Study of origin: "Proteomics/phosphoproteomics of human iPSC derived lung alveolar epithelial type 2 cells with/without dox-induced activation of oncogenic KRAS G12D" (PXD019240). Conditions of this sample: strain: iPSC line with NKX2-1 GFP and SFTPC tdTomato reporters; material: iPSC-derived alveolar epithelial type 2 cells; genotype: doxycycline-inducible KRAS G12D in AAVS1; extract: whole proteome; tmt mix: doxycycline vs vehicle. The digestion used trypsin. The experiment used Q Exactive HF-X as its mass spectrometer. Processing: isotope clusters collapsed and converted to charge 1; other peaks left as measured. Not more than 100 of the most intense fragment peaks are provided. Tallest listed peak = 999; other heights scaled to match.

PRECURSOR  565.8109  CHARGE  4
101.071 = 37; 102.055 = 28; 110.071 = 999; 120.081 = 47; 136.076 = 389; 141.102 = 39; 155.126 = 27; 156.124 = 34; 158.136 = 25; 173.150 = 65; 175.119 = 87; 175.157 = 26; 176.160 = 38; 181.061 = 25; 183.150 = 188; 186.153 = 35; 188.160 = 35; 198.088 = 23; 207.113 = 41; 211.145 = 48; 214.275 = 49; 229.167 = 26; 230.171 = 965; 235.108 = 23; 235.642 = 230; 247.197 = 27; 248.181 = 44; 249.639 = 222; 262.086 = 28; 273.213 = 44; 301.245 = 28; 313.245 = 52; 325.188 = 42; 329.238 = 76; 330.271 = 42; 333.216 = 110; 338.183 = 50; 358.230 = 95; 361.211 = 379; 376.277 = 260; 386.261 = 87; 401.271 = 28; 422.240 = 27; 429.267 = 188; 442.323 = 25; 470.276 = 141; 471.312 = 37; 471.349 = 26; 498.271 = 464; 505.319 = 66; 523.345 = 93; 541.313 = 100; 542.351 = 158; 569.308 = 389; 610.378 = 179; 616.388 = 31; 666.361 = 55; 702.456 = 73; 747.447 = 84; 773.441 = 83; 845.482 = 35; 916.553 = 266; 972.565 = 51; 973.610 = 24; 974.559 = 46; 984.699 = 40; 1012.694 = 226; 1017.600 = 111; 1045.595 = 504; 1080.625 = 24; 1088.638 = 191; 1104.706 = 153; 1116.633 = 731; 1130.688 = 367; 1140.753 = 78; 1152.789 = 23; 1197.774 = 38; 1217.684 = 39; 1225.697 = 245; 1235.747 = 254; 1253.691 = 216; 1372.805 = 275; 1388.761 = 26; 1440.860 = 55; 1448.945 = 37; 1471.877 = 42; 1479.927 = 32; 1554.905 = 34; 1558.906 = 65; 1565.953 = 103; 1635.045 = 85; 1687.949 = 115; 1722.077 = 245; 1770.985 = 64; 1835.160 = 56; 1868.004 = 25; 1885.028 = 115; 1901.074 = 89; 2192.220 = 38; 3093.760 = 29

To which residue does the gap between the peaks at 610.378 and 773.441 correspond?
The peaks are 163.063 apart, matching tyrosine (Y) with residue mass 163.063.

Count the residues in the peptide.
It contains 13 residues.

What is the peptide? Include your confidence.
[+229.1629]-K[+229.1629]DVDEAHYAYSFK[+229.1629] (almost certain)

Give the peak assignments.
376.28 is y(1), 523.35 is y(2), 610.38 is y(3), 773.44 is y(4), 702.46 is b(2), 401.27 is b(3)^2, 916.55 is b(4), 1045.60 is b(5), 1116.63 is b(6), 1253.69 is b(7), 1017.60 is a(5), 1088.64 is a(6), 1225.70 is a(7), 102.06 is imm E, 110.07 is imm H, 120.08 is imm F, 136.08 is imm Y, 230.17 is cleaved tag

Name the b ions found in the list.
b2, b3, b4, b5, b6 and b7.

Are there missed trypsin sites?
Missed after K1; count 1.